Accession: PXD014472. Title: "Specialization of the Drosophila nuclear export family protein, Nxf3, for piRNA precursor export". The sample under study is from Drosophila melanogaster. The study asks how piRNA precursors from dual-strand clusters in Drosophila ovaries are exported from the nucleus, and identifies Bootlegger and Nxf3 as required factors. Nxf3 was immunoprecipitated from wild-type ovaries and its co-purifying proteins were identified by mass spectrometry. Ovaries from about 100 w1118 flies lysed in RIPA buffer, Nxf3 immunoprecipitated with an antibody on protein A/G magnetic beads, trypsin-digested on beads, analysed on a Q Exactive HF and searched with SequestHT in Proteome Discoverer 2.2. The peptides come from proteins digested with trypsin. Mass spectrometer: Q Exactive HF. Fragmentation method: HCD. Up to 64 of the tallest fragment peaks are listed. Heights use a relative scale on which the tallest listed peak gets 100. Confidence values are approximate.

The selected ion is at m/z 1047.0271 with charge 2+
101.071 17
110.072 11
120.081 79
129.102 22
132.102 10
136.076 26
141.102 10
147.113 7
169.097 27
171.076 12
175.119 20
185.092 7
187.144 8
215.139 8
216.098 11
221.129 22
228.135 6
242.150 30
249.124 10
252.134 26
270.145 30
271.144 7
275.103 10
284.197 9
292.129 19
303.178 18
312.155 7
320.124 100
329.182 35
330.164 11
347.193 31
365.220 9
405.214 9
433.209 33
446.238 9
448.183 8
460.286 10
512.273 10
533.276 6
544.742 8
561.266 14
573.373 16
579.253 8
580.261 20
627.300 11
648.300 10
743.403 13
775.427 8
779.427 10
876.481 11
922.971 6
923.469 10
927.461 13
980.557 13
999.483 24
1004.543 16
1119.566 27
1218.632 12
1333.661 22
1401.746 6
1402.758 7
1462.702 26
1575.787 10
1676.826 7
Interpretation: TFPATIEDVDQTSDLATLR (0.99)
Modified residues: none
Precursor error: +3.4 ppm
Intensity explained: 38%
Bonds covered: 13 of 18
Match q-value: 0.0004
From protein: Serine protease HTRA2, mitochondrial (HtrA2, Q9VFJ3)
Protein's organism: Drosophila melanogaster
Order not shown by the fragments: T1-F2, P3-A4, S13-D14, A16-L18
Assigned peaks:
101.071 17 imm(Q)
110.072 11 none
120.081 79 imm(F)
129.102 22 none
132.102 10 none
136.076 26 none
141.102 10 none
147.113 7 none
169.097 27 none
171.076 12 none
175.119 20 y1
185.092 7 none
187.144 8 none
215.139 8 none
216.098 11 none
221.129 22 a2
228.135 6 none
242.150 30 none
249.124 10 b2
252.134 26 int PAT-H2O
270.145 30 int PAT
271.144 7 none
275.103 10 none
284.197 9 none
292.129 19 none
303.178 18 none
312.155 7 none
320.124 100 none
329.182 35 none
330.164 11 none
347.193 31 none
365.220 9 none
405.214 9 none
433.209 33 none
446.238 9 none
448.183 8 none
460.286 10 y4
512.273 10 int PATIE
533.276 6 none
544.742 8 none
561.266 14 none
573.373 16 y5
579.253 8 none
580.261 20 none
627.300 11 int PATIED
648.300 10 none
743.403 13 none
775.427 8 y7
779.427 10 none
876.481 11 y8
922.971 6 y17 2+
923.469 10 y17 2+ M+1
927.461 13 none
980.557 13 none
999.483 24 none
1004.543 16 y9
1119.566 27 y10
1218.632 12 y11
1333.661 22 y12
1401.746 6 none
1402.758 7 none
1462.702 26 y13
1575.787 10 y14
1676.826 7 y15